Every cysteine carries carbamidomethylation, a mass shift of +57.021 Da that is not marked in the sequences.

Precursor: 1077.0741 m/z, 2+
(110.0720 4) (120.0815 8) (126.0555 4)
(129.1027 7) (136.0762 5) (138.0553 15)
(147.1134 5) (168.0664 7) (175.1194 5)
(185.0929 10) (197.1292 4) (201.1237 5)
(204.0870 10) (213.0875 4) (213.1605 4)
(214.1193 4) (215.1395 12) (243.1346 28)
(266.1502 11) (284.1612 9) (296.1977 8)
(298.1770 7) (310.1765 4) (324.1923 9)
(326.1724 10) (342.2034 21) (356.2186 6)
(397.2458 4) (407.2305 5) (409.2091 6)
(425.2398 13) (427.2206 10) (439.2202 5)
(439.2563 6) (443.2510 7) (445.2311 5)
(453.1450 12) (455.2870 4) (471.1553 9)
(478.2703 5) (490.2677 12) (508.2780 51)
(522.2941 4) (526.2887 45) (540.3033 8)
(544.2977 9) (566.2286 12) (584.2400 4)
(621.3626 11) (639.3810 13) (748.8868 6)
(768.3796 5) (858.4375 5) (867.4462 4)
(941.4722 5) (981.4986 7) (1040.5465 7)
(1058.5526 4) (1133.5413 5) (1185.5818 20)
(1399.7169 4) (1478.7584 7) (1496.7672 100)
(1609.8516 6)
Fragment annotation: 147.1134: y1+ +K, 310.1765: y2+ +Y, 439.2202: y3+ +E, 768.3796: y6+ +ETV, 867.4462: y7+ +V, 981.4986: y8+ +N, 1185.5818: y10+ +GF, 1399.7169: y12+ +TI, 1496.7672: y13+ +P, 748.8868: y13++, 1609.8516: y14+ +I, 243.1346: b2+ +EI, 342.2034: b3+ +V, 443.2510: b4+ +T, 544.2977: b5+ +T, 129.1027: y1-H2O+, 1478.7584: y13-H2O+, 324.1923: b3-H2O+, 425.2398: b4-H2O+, 526.2887: b5-H2O+, 215.1395: a2+, 201.1237: VT internal, 213.1605: IV internal, 214.1193: NV internal, 120.0815: Imm-F, 136.0762: Imm-Y
Candidate peptides:
1. EIVTTIPTIGFNVETVEYK | very strong
PTMs: none
Elemental formula: C99H157N21O32
Calculated mass: 2152.1304 Da
Error: +1.5 ppm
Cleavages seen: 13 of 18
Stretches of unproven order: E1-I2, T8-I9, G10-F11, E14-V16

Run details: Species: Homo sapiens. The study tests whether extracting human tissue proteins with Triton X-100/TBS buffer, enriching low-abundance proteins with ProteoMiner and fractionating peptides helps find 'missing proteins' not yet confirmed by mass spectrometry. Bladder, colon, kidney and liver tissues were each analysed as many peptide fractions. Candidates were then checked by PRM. Sample conditions: material: kidney tissue; method: LC-MS/MS, Q Exactive HF. These are HCD spectra.